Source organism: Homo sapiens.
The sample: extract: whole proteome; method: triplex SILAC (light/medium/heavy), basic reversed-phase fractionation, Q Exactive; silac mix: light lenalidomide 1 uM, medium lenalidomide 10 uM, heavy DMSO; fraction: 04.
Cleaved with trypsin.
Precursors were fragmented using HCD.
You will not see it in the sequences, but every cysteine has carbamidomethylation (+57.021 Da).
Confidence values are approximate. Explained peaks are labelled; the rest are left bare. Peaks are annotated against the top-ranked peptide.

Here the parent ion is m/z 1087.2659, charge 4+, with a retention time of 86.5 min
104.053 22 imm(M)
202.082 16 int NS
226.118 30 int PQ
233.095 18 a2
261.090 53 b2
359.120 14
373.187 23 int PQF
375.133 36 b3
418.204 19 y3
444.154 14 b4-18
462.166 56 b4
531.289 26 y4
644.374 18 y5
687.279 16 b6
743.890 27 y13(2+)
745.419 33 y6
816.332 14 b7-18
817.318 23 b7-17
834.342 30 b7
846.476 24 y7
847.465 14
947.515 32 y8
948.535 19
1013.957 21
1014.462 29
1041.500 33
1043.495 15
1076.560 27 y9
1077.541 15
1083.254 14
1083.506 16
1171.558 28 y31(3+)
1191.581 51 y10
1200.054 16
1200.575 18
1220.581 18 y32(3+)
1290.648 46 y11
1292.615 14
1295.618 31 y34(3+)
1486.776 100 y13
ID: MENSPQFPIDGCTTHMENLAEKSELPVVDETTTLLNER
Confidence: 0.90
Precursor error: +3.6 ppm; Bond coverage: 15 of 37; Source protein: Metal transporter CNNM4 (CNNM4, Q6P4Q7); Residues: 725-762; Protein's organism: Homo sapiens; Residues whose order the peaks leave open: M1-E2, P5-Q6, P8-L25, P26-V27, N36-R38